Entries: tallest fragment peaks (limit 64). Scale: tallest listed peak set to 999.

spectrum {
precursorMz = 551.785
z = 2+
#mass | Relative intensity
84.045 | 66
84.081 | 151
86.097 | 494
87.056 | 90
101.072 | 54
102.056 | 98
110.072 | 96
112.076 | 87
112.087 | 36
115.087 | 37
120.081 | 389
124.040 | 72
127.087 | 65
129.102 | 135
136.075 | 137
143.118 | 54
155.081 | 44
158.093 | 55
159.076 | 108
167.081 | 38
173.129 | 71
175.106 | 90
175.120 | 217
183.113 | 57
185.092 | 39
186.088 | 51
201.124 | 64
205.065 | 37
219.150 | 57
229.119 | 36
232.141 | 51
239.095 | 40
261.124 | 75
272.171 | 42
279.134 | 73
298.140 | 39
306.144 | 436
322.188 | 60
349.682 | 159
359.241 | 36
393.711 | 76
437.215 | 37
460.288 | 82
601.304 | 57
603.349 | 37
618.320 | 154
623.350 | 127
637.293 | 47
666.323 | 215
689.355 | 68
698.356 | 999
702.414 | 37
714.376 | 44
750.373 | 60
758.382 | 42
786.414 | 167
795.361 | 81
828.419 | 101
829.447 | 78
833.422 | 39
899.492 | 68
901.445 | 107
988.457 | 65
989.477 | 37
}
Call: SAFVPSANPGR
ID confidence: 98%
Mods: none
Formula: C48H75N15O15
Backbone bonds with an ion: 6 of 10
Protein match: Purine nucleoside phosphorylase PA4543 (PA4543, P33663)
Measured neutral mass: 1101.555 Da
Stretches of unproven order: S1-A2, S6-P9
Matched peaks:
immonium N: 87.06
immonium R-NH3: 112.09
immonium F: 120.08
y1-NH3+: 158.09
b2+: 159.08
y1+: 175.12
y2+: 232.14
b3+: 306.14
y7++: 349.68
y6+: 601.30
y7+: 698.36

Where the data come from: Taxonomy: Pseudomonas aeruginosa BWHPSA046. Sample details: strain: PAO1; material: total cell lysate; extract: streptavidin enrichment of desthiobiotin-clicked proteins. The sample was digested using trypsin. MS used: Q Exactive Plus. Fragment m/z values are singly charged equivalents where a charge could be assigned, and as recorded otherwise.